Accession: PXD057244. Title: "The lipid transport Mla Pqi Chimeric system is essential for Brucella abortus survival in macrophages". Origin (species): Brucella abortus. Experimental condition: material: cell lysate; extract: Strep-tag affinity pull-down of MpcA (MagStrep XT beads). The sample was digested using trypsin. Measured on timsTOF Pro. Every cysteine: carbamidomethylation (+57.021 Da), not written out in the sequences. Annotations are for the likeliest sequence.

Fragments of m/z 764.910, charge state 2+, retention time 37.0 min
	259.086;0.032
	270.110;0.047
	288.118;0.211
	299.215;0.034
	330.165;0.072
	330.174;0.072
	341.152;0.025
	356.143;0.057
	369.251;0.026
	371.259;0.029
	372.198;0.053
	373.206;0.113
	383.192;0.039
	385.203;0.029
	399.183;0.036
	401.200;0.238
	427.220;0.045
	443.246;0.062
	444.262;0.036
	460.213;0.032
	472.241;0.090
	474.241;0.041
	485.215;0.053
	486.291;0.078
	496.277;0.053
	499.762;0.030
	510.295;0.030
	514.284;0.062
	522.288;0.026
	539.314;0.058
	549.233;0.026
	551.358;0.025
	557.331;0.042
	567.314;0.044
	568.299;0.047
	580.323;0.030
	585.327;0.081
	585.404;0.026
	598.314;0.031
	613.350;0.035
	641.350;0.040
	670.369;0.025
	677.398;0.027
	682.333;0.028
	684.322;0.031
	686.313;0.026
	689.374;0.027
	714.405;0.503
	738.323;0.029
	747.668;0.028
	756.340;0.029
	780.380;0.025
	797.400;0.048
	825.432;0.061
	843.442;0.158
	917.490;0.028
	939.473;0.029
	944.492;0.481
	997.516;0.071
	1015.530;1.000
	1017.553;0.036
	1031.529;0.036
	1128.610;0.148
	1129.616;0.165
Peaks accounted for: {"1015.530": "y9+", "714.405": "y6+", "944.492": "y8+", "401.200": "b4+", "288.118": "b3+", "1129.616": "y10+ iso1", "843.442": "y7+", "1128.610": "y10+", "373.206": "a4+", "585.327": "b6+", "486.291": "a5+", "330.165": "int SEI", "997.516": "y9-H2O+", "443.246": "int SEIL", "514.284": "b5+", "825.432": "y7-H2O+", "356.143": "int EPE", "496.277": "b5-H2O+", "797.400": "b8-H2O+", "568.299": "int PEEVL", "270.110": "b3-H2O+", "567.314": "b6-H2O+", "557.331": "a6+", "383.192": "b4-H2O+", "499.762": "y9-NH3++"}
Sequence: ASEILATEPEEVLK
How sure: 0.90
Mods: none; Calculated monoisotopic mass: 1527.8032 Da; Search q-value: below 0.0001; Source protein: Fe-S metabolism associated domain-containing protein (BruAb1_0596, Q57EG0); Location: 94-107; Neutral mass: 1527.805 Da; Residues whose order the peaks leave open: A1-E3, P9-K14